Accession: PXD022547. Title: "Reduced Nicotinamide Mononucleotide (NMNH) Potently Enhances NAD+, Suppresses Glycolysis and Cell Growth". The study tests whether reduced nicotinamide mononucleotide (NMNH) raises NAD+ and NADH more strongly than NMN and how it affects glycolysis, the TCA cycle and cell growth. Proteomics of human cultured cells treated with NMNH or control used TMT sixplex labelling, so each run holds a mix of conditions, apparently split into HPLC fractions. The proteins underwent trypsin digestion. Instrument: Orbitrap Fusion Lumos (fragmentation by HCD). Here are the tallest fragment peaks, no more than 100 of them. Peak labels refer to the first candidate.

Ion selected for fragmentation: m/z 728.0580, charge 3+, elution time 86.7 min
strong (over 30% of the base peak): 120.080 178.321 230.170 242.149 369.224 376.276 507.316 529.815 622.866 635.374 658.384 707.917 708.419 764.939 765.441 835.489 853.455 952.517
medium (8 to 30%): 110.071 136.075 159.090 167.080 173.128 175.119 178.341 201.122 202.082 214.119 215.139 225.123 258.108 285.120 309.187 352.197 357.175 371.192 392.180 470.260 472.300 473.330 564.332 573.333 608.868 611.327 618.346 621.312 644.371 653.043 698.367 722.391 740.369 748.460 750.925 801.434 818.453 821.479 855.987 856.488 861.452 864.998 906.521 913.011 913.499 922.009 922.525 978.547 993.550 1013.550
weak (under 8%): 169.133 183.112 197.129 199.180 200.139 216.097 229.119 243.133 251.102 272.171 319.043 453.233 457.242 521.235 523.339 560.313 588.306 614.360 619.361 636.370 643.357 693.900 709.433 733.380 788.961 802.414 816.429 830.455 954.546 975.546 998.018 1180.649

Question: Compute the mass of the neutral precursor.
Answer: The neutral mass is 2181.152 Da, from (m/z − 1.00728) × 3.

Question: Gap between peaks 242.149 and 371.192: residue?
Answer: The spacing of 129.043 matches glutamate (E), whose residue mass is 129.043.

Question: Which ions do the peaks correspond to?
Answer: 376.276 = y1; 507.316 = y2; 635.374 = y3; 748.460 = y4; 835.489 = y5; 906.521 = y6; 993.550 = y7; 242.149 = b2; 371.192 = b3; 470.260 = b4; 698.367 = b6; 618.346 = y3-17; 975.546 = y7-18; 225.123 = b2-17; 453.233 = b4-17; 357.175 = int QEV; 392.180 = int LDY; 136.075 = Y immonium; 230.170 = tag ion

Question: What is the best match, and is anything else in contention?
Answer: LQEVLDYLTNSASLQMK(tmt) (confident)

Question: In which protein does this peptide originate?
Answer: NEDD8-activating enzyme E1 catalytic subunit (UBA3, Q8TBC4), residues 382 to 398.

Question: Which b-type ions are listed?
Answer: b2, b3, b4 and b6.

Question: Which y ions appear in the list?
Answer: y1, y2, y3, y4, y5, y6 and y7.